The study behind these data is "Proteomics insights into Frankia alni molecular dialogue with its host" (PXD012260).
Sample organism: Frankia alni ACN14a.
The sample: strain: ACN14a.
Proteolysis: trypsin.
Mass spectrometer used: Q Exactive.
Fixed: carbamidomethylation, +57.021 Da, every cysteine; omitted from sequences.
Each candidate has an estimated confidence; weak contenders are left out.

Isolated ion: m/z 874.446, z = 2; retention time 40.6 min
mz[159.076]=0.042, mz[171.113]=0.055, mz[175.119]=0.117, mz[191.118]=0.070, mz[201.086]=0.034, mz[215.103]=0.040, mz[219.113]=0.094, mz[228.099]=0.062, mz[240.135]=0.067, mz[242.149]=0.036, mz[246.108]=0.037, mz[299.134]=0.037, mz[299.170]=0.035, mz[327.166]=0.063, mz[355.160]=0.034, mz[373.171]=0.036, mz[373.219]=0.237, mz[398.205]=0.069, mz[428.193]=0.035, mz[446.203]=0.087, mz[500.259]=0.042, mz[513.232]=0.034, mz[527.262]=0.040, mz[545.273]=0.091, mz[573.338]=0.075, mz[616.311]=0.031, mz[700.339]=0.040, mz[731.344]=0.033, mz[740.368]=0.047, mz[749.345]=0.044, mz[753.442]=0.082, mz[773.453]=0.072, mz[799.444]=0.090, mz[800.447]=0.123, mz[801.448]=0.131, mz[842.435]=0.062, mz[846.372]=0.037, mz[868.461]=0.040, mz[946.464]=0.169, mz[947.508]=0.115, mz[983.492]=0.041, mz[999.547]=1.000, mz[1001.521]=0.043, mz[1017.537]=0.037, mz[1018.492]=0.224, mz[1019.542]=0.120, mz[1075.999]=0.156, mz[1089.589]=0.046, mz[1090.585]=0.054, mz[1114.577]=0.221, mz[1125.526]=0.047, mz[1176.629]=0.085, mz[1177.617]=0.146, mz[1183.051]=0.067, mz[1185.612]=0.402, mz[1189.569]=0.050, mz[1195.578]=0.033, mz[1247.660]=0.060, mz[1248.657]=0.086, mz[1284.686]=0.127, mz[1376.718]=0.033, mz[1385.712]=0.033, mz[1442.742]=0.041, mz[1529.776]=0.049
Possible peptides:
* FASGTVADPETVTVPTR (confidence 99%)
Formula: C76H122N20O27 | Source protein: Carboxylesterase/lipase (FRAAL2259, Q0RNI0) | Observed mass: 1746.877 Da | Order not shown by the fragments: F1-A2, P9-E10, T11-V12, T13-V14, P15-T16
Fragment ions:
mz[159.076]=0.042 = internal AS, mz[171.113]=0.055 = internal VA, mz[175.119]=0.117 = y_1, mz[191.118]=0.070 = a_2, mz[201.086]=0.034 = ?, mz[215.103]=0.040 = ?, mz[219.113]=0.094 = b_2, mz[228.099]=0.062 = internal SGT-H2O, mz[240.135]=0.067 = ?, mz[242.149]=0.036 = ?, mz[246.108]=0.037 = internal SGT, mz[299.134]=0.037 = ?, mz[299.170]=0.035 = ?, mz[327.166]=0.063 = ?, mz[355.160]=0.034 = ?, mz[373.171]=0.036 = ?, mz[373.219]=0.237 = y_3, mz[398.205]=0.069 = ?, mz[428.193]=0.035 = ?, mz[446.203]=0.087 = b_5-H2O, mz[500.259]=0.042 = ?, mz[513.232]=0.034 = ?, mz[527.262]=0.040 = ?, mz[545.273]=0.091 = b_6-H2O, mz[573.338]=0.075 = y_5, mz[616.311]=0.031 = b_7-H2O, mz[700.339]=0.040 = ?, mz[731.344]=0.033 = b_8-H2O, mz[740.368]=0.047 = ?, mz[749.345]=0.044 = b_8, mz[753.442]=0.082 = ?, mz[773.453]=0.072 = y_7, mz[799.444]=0.090 = ?, mz[800.447]=0.123 = ?, mz[801.448]=0.131 = ?, mz[842.435]=0.062 = ?, mz[846.372]=0.037 = ?, mz[868.461]=0.040 = ?, mz[946.464]=0.169 = ?, mz[947.508]=0.115 = ?, mz[983.492]=0.041 = ?, mz[999.547]=1.000 = y_9, mz[1001.521]=0.043 = ?, mz[1017.537]=0.037 = ?, mz[1018.492]=0.224 = ?, mz[1019.542]=0.120 = ?, mz[1075.999]=0.156 = ?, mz[1089.589]=0.046 = ?, mz[1090.585]=0.054 = ?, mz[1114.577]=0.221 = y_10, mz[1125.526]=0.047 = ?, mz[1176.629]=0.085 = ?, mz[1177.617]=0.146 = ?, mz[1183.051]=0.067 = ?, mz[1185.612]=0.402 = y_11, mz[1189.569]=0.050 = ?, mz[1195.578]=0.033 = ?, mz[1247.660]=0.060 = ?, mz[1248.657]=0.086 = ?, mz[1284.686]=0.127 = y_12, mz[1376.718]=0.033 = ?, mz[1385.712]=0.033 = y_13, mz[1442.742]=0.041 = y_14, mz[1529.776]=0.049 = y_15